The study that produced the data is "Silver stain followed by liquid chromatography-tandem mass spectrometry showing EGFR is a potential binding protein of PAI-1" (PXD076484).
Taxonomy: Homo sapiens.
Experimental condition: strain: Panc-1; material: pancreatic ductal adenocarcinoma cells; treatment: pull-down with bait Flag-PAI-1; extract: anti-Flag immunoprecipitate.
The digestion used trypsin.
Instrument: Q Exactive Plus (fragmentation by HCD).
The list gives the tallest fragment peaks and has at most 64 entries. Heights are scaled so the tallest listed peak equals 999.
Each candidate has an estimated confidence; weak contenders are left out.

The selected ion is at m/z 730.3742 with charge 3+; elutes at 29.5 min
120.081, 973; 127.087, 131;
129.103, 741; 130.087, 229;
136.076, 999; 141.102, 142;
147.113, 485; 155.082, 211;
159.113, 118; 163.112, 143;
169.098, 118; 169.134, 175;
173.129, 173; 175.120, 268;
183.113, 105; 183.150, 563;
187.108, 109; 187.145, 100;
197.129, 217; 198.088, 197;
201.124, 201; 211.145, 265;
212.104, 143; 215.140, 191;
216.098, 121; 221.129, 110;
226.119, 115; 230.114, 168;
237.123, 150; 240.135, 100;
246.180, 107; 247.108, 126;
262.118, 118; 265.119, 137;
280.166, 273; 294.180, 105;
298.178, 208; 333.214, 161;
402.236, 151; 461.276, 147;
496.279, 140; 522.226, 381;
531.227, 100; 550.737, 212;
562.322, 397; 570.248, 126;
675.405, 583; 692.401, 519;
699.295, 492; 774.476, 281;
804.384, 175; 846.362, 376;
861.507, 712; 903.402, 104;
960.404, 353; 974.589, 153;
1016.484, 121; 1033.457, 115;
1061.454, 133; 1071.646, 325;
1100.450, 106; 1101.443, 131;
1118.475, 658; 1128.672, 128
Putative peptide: (+26.02)-REEEEFNTGPLSVLTQSVK
Match probability: 75%
Close rivals: n/a
Precursor neutral mass: 2188.101 Da
Fragment ions: Imm-F (120.081), GP-CO internal (127.087), y1-H2O (129.103), y1-NH3 (130.087), y1 (147.113), GP internal (155.082), SV-CO internal (159.113), SV-H2O internal (169.098), LS-CO internal (173.129), LS-H2O internal (183.113), PL-CO internal (183.150), SV internal (187.108), LT-CO internal (187.145), LT-H2O internal (197.129), NT-H2O internal (198.088), LS internal (201.124), PL internal (211.145), b3-H2O++ (212.104), LT internal (215.140), NT internal (216.098), TQ internal (230.114), y2 (246.180), FN internal (262.118), PLS-H2O internal (280.166), PLS internal (298.178), y3 (333.214), y4 (461.276), b8-H2O++ (522.226), b8++ (531.227), b9-H2O++ (550.737), y5 (562.322), b4 (570.248), y6 (675.405), b5 (699.295), y7 (774.476), b6 (846.362), y8 (861.507), b7 (960.404), y9 (974.589), a8 (1033.457), b8 (1061.454), y10 (1071.646), b9-H2O (1100.450), b9-NH3 (1101.443), b9 (1118.475), y11 (1128.672)